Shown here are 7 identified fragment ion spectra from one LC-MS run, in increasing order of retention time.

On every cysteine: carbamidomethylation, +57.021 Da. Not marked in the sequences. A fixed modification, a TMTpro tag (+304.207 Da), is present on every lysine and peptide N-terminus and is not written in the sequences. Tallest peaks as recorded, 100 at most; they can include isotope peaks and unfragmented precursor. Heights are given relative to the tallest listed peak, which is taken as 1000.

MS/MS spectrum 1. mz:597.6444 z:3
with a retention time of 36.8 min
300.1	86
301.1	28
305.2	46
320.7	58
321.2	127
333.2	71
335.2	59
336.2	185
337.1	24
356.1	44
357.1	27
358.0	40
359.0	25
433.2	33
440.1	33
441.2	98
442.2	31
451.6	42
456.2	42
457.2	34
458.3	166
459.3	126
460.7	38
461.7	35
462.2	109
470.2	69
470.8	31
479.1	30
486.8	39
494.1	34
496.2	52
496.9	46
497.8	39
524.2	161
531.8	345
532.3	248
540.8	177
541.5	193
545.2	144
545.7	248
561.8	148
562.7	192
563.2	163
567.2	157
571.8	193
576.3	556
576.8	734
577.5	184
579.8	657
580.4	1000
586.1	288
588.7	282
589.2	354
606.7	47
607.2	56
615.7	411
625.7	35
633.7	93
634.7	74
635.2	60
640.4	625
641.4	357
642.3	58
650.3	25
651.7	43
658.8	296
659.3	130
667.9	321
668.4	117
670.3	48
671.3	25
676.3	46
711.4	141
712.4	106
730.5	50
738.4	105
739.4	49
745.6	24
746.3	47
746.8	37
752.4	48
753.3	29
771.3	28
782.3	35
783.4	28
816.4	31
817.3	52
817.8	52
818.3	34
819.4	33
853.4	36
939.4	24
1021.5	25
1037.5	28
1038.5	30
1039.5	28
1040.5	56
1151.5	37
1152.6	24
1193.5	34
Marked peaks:
456.2  y4
640.4  y6
711.4  y7
782.3  y8
738.4  b5
540.8  b9^2+
1151.5  b10
576.3  b10^2+
668.4  b12^2+
561.8  y12-18^2+
531.8  b9-18^2+
567.2  b10-18^2+
615.7  b11-18^2+
659.3  b12-18^2+
739.4  b5 M+1
1152.6  b10 M+1
Rank 1: ATSSSPSSAAPSPSPR [0.90]
Elemental formula: C68[13C]7H124N20[15N]2O28
Calculated mass: 1789.9131 Da
Bond coverage: 5 of 15

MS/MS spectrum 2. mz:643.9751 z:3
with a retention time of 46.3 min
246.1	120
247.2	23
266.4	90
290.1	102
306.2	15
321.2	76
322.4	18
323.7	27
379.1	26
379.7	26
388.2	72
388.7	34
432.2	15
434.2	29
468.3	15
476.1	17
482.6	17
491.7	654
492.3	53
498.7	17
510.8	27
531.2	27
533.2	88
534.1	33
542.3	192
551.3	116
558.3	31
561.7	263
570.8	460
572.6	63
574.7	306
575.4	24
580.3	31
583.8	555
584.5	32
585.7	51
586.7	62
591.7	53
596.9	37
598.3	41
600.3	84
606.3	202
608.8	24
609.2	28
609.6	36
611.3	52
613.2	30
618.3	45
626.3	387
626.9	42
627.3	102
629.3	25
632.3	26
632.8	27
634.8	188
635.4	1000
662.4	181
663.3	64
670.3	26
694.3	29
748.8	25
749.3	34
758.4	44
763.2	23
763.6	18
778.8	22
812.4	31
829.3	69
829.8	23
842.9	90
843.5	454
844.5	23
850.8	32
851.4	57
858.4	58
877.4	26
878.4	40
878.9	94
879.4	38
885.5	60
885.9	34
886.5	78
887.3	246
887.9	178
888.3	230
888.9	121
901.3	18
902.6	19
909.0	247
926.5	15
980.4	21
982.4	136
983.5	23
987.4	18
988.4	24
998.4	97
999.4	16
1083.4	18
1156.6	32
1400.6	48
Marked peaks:
246.1  y2
531.2  y4
266.4  y4^2+
583.8  y10^2+
634.8  y11^2+
748.8  y13^2+
434.2  b1
662.4  b3
926.5  b5
842.9  b12^2+
878.9  b13^2+
629.3  y5-17
663.3  b3 M+1
Rank 1: ELDTYGGDEDREAR [0.90]
Elemental formula: C73[13C]7H125N21[15N]2O32
Calculated mass: 1928.9037 Da
Bond coverage: 7 of 13

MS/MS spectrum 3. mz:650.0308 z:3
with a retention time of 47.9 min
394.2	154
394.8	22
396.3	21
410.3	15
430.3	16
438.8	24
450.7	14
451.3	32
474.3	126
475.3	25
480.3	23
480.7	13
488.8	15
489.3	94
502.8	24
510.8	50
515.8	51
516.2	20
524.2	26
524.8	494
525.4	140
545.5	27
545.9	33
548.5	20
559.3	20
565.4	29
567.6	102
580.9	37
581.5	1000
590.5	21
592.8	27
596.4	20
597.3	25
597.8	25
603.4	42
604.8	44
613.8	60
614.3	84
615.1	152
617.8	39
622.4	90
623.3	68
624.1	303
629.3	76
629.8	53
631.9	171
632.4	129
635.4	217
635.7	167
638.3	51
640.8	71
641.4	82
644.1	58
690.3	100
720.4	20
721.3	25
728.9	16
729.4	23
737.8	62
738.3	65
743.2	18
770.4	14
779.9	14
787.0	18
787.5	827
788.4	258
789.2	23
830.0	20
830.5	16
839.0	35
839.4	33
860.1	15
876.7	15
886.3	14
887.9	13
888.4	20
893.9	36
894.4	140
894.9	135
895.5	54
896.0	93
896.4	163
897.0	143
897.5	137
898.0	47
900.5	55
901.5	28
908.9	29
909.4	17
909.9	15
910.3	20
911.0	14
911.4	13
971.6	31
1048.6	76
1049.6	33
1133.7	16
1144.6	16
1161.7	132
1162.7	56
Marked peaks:
474.3  y4
603.4  y5
690.3  y6
787.5  y7
394.2  y7^2+
900.5  y8
971.6  y9
565.4  y11^2+
615.1  y12^2+
489.3  b7^2+
1048.6  b8
524.8  b8^2+
1161.7  b9
581.5  b9^2+
839.0  b14^2+
475.3  y4 M+1
901.5  y8 M+1
1049.6  b8 M+1
1162.7  b9 M+1
Rank 1: RGTTVGTAIPSETTPR [0.99]
Elemental formula: C76[13C]7H143N23[15N]2O28
Calculated mass: 1947.0710 Da
Bond coverage: 9 of 15

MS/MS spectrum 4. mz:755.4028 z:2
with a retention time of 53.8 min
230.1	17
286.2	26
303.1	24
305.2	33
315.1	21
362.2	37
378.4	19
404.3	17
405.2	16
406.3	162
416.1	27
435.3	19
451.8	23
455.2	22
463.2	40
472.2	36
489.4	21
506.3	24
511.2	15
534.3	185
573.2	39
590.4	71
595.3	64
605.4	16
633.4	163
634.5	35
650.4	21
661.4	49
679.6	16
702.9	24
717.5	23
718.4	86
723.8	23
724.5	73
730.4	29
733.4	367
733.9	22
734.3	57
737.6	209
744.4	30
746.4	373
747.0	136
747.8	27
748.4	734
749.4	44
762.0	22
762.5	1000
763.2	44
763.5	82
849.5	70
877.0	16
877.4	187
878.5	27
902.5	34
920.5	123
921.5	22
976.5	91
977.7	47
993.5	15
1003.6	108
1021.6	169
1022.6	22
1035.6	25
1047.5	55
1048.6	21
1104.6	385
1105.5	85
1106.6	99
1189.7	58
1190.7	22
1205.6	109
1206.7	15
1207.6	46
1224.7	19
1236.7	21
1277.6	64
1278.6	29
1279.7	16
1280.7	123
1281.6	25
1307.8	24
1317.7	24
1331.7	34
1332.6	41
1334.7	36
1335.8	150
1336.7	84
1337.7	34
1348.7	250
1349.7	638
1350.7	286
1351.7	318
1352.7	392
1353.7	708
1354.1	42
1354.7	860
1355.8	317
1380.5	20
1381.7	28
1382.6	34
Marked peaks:
303.1  y2
489.4  y3
590.4  y4
661.4  y5
762.5  y6
877.4  y7
976.5  y8
1047.5  y9
1104.6  y10
406.3  b1
463.2  b2
534.3  b3
633.4  b4
748.4  b5
849.5  b6
920.5  b7
1021.6  b8
1207.6  b9
1335.8  b10
286.2  y2-17
472.2  y3-17
573.2  y4-17
744.4  y6-18
730.4  b5-18
902.5  b7-18
1003.6  b8-18
1189.7  b9-18
1317.7  b10-18
378.4  a1
435.3  a2
506.3  a3
1307.8  a10
746.4  prec-18^2+
634.5  b4 M+1
749.4  b5 M+1
878.5  y7 M+1
921.5  b7 M+1
977.7  y8 M+1
1022.6  b8 M+1
1048.6  y9 M+1
1105.5  y10 M+1
1190.7  b9-18 M+1
1336.7  b10 M+1
Rank 1: TGAVDTATWQR [0.99]
Elemental formula: C59[13C]7H105N17[15N]2O21
Calculated mass: 1508.7908 Da
Bond coverage: 10 of 10

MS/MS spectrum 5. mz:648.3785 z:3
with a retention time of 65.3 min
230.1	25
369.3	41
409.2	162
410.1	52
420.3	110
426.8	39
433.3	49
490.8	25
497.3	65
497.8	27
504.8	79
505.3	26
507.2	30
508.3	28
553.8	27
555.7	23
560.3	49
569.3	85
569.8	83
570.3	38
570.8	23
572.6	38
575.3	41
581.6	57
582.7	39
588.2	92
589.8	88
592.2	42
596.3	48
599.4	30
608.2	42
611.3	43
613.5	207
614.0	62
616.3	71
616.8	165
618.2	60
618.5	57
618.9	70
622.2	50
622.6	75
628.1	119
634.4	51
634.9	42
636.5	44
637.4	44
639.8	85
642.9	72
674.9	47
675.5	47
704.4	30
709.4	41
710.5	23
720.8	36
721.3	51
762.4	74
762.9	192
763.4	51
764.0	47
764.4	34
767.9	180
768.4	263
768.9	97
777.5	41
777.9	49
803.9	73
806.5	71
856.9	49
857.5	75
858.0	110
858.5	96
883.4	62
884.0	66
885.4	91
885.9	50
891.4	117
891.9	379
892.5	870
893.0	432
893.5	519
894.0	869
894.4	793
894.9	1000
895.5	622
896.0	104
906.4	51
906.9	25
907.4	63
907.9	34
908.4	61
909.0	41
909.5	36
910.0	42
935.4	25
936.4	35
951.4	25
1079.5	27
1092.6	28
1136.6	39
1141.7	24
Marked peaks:
560.3  y5
806.5  y7
762.9  y11^2+
420.3  b1
569.3  b5^2+
885.4  b11^2+
892.5  b3-17
768.4  b9-18^2+
Rank 1: DKGVEFVGINTR [0.90]
Elemental formula: C74[13C]14H145N19[15N]4O25
Calculated mass: 1942.1133 Da
Bond coverage: 4 of 11

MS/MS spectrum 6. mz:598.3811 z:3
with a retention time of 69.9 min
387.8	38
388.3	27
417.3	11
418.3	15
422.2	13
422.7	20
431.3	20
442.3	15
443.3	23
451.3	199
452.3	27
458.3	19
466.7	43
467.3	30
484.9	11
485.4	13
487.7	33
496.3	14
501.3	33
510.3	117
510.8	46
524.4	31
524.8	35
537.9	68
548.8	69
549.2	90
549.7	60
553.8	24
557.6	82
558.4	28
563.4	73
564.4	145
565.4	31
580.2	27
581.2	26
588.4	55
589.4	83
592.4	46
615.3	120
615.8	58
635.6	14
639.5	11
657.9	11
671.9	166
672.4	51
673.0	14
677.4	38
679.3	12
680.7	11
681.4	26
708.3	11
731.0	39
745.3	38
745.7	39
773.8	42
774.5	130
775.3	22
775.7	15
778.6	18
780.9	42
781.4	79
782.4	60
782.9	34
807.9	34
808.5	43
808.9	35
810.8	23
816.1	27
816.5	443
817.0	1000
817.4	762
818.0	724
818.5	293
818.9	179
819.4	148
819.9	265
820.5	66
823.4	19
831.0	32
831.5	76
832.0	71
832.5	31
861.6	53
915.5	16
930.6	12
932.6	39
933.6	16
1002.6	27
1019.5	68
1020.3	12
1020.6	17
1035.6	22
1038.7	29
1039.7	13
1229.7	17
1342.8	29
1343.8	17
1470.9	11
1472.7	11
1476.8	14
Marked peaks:
451.3  y1
564.4  y2
677.4  y3
774.5  y4
1019.5  b7
510.3  b7^2+
1229.7  b9
1342.8  b10
671.9  b10^2+
615.3  b3 or b9^2+
452.3  y1 M+1
565.4  y2 M+1
1343.8  b10 M+1
Rank 1: GRPFVASPLLK [0.98]
Elemental formula: C72[13C]14H143N17[15N]4O19
Calculated mass: 1792.1220 Da
Bond coverage: 4 of 10

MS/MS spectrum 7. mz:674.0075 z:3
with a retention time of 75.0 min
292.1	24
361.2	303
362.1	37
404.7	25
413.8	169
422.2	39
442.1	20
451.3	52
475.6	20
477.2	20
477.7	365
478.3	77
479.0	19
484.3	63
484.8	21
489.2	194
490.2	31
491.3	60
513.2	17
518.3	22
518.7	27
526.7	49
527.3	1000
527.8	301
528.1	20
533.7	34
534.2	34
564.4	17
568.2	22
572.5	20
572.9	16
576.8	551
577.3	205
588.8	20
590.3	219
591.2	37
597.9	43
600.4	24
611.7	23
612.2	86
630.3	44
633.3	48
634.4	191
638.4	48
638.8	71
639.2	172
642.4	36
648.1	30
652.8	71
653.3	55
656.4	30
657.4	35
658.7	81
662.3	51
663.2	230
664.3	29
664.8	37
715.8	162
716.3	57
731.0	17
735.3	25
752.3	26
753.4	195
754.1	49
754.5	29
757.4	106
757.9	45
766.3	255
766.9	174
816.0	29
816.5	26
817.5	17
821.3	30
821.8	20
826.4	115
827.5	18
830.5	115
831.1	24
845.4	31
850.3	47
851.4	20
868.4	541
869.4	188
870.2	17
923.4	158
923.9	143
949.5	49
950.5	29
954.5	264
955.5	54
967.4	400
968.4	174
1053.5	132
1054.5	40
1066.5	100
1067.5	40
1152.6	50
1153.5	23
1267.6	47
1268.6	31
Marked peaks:
361.2  y2
489.2  y3
590.3  y4
753.4  y5
868.4  y6
967.4  y7
484.3  y7^2+
1066.5  y8
533.7  y8^2+
597.9  y9^2+
491.3  b2
663.2  b4
826.4  b5
413.8  b5^2+
954.5  b6
477.7  b6^2+
1053.5  b7
527.3  b7^2+
1152.6  b8
576.8  b8^2+
1267.6  b9
634.4  b9^2+
715.8  b10^2+
766.3  b11^2+
830.5  b12^2+
923.4  b13^2+
850.3  y6-18
949.5  y7-18
757.4  b11-18^2+
362.1  y2 M+1
490.2  y3 M+1
591.2  y4 M+1
664.3  b4 M+1
827.5  b5 M+1
851.4  y6-18 M+1
869.4  y6 M+1
955.5  b6 M+1
968.4  y7 M+1
1054.5  b7 M+1
1067.5  y8 M+1
1153.5  b8 M+1
1268.6  b9 M+1
Rank 1: SVDGYQVVDYTQWR [0.99]
Elemental formula: C85[13C]7H135N21[15N]2O28
Calculated mass: 2019.0022 Da
Bond coverage: 11 of 13

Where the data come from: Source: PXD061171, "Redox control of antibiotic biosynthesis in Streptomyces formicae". Sample origin: Streptomyces formicae. Sample details: material: whole-cell biomass; medium: SFM agar; time: 5 days growth. Proteolysis: trypsin. Acquisition details: instrument Orbitrap Eclipse, fragmentation CID. Fragment tolerance: 0.5 m/z.